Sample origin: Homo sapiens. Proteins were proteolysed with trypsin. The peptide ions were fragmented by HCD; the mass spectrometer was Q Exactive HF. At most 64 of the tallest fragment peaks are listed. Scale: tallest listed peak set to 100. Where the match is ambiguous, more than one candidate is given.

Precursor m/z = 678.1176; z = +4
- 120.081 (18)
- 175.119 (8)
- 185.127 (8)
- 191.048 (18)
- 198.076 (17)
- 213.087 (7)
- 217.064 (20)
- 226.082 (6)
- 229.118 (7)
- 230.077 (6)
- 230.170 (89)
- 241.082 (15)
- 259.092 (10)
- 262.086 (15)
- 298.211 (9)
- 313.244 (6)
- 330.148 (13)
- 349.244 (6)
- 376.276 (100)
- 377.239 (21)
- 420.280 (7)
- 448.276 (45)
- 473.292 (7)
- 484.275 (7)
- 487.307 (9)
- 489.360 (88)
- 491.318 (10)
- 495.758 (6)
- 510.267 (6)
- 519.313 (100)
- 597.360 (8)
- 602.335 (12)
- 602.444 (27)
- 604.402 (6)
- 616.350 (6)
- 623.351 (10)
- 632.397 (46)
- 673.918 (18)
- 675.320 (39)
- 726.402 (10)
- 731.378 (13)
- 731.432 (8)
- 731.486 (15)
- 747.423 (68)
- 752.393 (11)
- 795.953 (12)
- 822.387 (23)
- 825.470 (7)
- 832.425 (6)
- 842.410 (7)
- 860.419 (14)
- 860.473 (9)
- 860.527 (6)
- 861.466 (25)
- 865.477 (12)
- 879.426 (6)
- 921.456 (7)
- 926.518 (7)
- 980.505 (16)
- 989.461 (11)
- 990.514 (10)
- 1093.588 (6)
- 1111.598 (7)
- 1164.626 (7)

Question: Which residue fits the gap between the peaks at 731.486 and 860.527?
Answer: They sit 129.041 apart, and that matches glutamate (E) (residue mass 129.043).

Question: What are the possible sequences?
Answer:
1) [+229.1629]-FAALDNEEEDK[+229.1629]EEEIIK[+229.1629] (0.99)

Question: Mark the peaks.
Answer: b(3) = 519.313; y(1) = 376.276; tag ion = 230.170; y(2) = 489.360; b(5) = 747.423; b(4) = 632.397; b(2) = 448.276; y(3) = 602.444; b(6) = 861.466; b(1) = 377.239; y(7)^2 = 673.918; imm F = 120.081; y(4) = 731.486; internal EE-H2O = 241.082; internal EEDK[+229.1629] = 731.378; internal EDK[+229.1629] = 602.335; y(9)^2 = 795.953; internal EE = 259.092; b(7) = 990.514; a(3) = 491.318; internal K[+229.1629]E = 487.307; y(10)^2 = 860.473; internal AL = 185.127; y(8)^2 = 731.432; internal LD = 229.118; a(2) = 420.280; internal DK[+229.1629] = 473.292; a(4) = 604.402; internal K[+229.1629]EE = 616.350; a(1) = 349.244; y(5) = 860.527; internal DN = 230.077

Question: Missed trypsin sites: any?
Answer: 1, after K11.

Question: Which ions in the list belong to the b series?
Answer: b1, b2, b3, b4, b5, b6 and b7.